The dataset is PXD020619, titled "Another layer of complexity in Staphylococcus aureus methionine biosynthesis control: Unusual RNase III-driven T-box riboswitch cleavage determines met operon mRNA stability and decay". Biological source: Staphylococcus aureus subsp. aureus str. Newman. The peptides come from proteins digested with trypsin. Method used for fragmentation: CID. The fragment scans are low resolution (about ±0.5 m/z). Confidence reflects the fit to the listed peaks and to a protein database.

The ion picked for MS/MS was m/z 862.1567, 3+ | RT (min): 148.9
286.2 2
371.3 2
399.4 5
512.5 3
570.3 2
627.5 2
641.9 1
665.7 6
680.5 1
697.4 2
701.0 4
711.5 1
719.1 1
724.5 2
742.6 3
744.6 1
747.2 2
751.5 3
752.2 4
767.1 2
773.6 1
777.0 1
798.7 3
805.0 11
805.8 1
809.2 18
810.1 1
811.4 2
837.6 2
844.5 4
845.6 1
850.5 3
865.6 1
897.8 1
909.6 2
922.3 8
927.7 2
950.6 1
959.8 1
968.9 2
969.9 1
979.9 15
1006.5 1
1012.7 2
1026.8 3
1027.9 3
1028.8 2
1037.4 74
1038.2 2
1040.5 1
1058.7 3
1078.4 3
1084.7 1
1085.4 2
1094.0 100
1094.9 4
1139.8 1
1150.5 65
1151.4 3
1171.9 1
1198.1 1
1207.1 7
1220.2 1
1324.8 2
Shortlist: {"TAIIIDDIIDTAGTITLAAQALKDK": "99%"}
Monoisotopic mass: 2583.4371 Da; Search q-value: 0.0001; Observed mass: 2583.448 Da; Residues the ladder does not order: T1-A2, G13-I15, T16-L17, A18-K25
What each peak is:
ion	m/z
b3	286.2
b4	399.4
b5	512.5
y13(2+)	665.7
y14(2+)	701.0
y15(2+)	751.5
y23(3+)	805.0
y16(2+)	809.2
b8-18	837.6
y8	844.5
y8 isotope	845.6
y18(2+)	922.3
y19(2+)	979.9
y20(2+)	1037.4
y10	1058.7
y21(2+)	1094.0
y22(2+)	1150.5
y23(2+)	1207.1